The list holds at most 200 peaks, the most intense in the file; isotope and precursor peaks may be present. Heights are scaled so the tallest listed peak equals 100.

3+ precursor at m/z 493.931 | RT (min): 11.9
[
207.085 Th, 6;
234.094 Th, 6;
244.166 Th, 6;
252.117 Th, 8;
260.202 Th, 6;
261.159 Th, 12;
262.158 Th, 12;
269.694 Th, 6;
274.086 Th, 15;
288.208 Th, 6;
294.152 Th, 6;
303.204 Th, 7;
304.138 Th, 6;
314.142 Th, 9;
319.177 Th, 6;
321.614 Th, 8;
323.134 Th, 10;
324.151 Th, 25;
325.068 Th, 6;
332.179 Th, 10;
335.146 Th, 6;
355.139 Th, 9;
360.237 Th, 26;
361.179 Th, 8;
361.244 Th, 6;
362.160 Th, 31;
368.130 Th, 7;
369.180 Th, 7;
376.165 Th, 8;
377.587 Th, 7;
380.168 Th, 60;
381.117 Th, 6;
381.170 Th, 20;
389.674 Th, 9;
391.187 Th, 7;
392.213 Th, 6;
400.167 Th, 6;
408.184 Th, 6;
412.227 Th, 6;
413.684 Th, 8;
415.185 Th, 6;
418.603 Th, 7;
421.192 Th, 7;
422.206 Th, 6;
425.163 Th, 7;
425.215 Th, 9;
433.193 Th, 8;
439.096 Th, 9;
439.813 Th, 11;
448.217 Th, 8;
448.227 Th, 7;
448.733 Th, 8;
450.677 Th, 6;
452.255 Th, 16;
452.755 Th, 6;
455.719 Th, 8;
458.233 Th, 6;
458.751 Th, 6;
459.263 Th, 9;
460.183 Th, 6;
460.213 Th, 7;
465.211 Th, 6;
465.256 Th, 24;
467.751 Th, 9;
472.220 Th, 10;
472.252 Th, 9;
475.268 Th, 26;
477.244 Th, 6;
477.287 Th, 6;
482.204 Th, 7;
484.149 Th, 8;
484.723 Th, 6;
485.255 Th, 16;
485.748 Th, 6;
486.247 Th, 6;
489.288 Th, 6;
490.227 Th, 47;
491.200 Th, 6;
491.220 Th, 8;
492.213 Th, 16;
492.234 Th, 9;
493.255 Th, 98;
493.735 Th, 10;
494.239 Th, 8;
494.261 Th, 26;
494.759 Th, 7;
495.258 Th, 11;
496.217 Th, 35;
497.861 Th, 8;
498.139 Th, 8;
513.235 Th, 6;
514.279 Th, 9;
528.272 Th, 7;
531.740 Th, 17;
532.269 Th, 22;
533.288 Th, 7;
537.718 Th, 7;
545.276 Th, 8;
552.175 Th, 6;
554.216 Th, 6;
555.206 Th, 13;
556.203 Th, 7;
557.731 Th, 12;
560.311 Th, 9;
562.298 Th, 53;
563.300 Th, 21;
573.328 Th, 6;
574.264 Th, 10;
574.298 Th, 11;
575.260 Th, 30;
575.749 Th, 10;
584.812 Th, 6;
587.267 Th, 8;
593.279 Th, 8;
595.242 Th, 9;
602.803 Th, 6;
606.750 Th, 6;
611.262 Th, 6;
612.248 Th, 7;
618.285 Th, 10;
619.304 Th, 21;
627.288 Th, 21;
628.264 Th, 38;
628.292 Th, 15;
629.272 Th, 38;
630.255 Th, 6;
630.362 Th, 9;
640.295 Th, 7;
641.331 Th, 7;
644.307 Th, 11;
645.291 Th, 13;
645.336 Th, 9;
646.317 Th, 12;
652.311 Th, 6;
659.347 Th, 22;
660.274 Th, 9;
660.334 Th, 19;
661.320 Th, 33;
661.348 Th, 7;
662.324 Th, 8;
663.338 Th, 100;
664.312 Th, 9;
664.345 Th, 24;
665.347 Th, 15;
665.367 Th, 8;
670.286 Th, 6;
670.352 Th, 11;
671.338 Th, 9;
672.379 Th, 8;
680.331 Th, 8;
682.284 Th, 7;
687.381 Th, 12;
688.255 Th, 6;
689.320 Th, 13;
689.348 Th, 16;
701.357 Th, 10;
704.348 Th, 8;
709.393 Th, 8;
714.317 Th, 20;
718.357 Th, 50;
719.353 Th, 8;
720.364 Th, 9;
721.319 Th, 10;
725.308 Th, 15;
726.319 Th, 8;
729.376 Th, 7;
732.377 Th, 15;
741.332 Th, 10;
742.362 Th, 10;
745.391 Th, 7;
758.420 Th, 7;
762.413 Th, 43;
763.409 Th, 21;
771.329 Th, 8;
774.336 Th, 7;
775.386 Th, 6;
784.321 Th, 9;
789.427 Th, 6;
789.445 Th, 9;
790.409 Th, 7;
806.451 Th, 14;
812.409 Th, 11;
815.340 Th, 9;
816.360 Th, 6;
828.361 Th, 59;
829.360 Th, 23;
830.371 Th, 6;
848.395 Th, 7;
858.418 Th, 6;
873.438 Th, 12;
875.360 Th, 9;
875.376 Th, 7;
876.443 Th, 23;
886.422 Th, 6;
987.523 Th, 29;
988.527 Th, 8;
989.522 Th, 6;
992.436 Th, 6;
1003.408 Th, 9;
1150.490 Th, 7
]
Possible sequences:
1. HNQIPQVTSDGKR (confidence 0.99)
Modified residues: none
Chemical formula: C61H102N22O21
Calculated mass: 1478.7590 Da
Explained intensity: 25%
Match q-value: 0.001
Protein match: ATP-dependent RNA helicase DDX1 (DDX1, Q92499)
Location: 388-400
Precursor neutral mass: 1478.771 Da
Specificity: one end was not made by the enzyme
Peak labels:
* 332.18 = y6^2
* 360.24 = y3
* 361.24 = y3 iso1
* 362.16 = b3-18
* 380.17 = b3
* 381.17 = b3 iso1
* 458.23 = y4-17
* 475.27 = y4
* 485.26 = y9-18^2
* 485.75 = y9-17^2
* 486.25 = y9-17^2 iso1
* 545.28 = y5-17
* 562.30 = y5
* 563.30 = y5 iso1
* 628.29 = internal-PQVTSD
* 645.34 = y6-18
* 646.32 = y6-17
* 663.34 = y6
* 664.35 = y6 iso1
* 665.35 = y6 iso2
* 718.36 = b6
* 745.39 = y7-17
* 762.41 = y7
* 873.44 = y8-17
* 987.52 = y9
* 988.53 = y9 iso1
* 989.52 = y9 iso2

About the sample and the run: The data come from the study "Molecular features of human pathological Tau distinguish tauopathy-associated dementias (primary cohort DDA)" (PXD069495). Species sampled: Homo sapiens. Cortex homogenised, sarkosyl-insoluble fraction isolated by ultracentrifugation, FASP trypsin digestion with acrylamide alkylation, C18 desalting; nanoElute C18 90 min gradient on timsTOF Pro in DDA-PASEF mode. Sample details: material: cerebral cortex; clinical group: Alzheimer disease; extract: sarkosyl-insoluble fraction. The enzyme used for digestion was trypsin. Instrument used: timsTOF Pro.